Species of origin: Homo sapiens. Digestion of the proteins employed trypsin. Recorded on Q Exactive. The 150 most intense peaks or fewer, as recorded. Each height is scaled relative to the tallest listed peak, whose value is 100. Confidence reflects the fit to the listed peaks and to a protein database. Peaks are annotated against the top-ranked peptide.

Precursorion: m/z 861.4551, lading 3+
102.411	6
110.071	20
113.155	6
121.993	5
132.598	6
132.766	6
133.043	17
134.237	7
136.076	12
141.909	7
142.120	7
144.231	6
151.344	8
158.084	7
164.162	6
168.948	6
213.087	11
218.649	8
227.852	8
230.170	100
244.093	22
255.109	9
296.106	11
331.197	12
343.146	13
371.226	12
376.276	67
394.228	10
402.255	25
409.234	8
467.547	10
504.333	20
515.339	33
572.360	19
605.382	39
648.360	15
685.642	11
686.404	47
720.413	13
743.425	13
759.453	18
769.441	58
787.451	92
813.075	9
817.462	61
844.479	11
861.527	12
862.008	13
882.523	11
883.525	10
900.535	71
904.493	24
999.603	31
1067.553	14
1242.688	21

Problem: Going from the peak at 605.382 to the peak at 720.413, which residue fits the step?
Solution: gap=115.031; residue=aspartate (D); residue mass=115.027

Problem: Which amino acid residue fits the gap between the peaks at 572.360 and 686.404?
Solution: A gap of 114.044 fits asparagine (N), residue mass 114.043.

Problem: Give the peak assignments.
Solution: 133.043 immonium C(cam), 136.076 immonium Y, 213.087 internal PD, 230.170 intact tag, 244.093 internal QD, 376.276 y1, 402.255 b2, 409.234 y5²⁺, 504.333 y2, 515.339 b3, 572.360 b4, 605.382 y3, 686.404 b5, 720.413 y4, 759.453 a6, 769.441 b6-H2O, 787.451 b6, 817.462 y5, 882.523 b7-H2O, 883.525 b7-H2O M+1, 900.535 b7, 904.493 y6, 999.603 b8, 1067.553 y7, 1242.688 b10

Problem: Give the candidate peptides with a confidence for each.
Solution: [TMT6plex]-TAIGNTLVQDIC[Carbamidomethyl]YSPDTQK[TMT6plex], almost certain